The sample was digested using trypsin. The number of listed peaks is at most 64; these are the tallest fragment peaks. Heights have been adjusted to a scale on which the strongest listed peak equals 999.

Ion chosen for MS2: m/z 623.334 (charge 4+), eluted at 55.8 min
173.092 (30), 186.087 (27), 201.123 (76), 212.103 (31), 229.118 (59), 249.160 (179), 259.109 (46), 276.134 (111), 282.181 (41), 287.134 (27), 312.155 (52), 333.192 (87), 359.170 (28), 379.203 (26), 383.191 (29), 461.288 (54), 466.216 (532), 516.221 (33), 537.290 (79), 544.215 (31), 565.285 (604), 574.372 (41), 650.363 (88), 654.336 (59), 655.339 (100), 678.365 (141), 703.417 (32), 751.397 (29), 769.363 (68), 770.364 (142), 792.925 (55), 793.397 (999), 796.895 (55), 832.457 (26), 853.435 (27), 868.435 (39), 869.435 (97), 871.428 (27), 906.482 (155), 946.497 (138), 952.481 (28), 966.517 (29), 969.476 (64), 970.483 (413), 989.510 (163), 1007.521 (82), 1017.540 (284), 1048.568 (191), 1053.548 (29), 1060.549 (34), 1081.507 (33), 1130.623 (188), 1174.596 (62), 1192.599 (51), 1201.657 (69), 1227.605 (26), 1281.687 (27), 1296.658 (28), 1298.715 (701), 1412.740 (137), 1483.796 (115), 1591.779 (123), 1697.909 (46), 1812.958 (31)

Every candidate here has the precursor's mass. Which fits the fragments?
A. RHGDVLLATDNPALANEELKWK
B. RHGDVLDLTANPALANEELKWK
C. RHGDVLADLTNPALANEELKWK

RHGDVLDLTANPALANEELKWK, choice B. Compare the matched b and y ions: 16 for A, 22 for B and 16 for C.

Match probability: 99%
Fragment annotation: 173.092 int(TA), 186.087 int(AN), 201.123 int(LD-CO), 212.103 int(NP), 229.118 int(LD), 282.181 int(PAL), 287.134 int(TAN), 333.192 y2, 461.288 y3, 466.216 b4, 537.290 a5, 565.285 b5, 574.372 y4, 678.365 b6, 703.417 y5, 792.925 y14++, 793.397 b7, 832.457 y6, 906.482 b8, 946.497 y7, 989.510 b9-H2O, 1007.521 b9, 1017.540 y8, 1060.549 b10-H2O, 1130.623 y9, 1174.596 b11-H2O, 1192.599 b11, 1201.657 y10, 1281.687 y11-NH3, 1298.715 y11, 1412.740 y12, 1483.796 y13, 1697.909 y15, 1812.958 y16
Probably mixed in: FQTVDGAFFGR (2+, m/z 622.81): 276.134 b2, 654.336 y6, 769.363 y7, 868.435 y8, 969.476 y9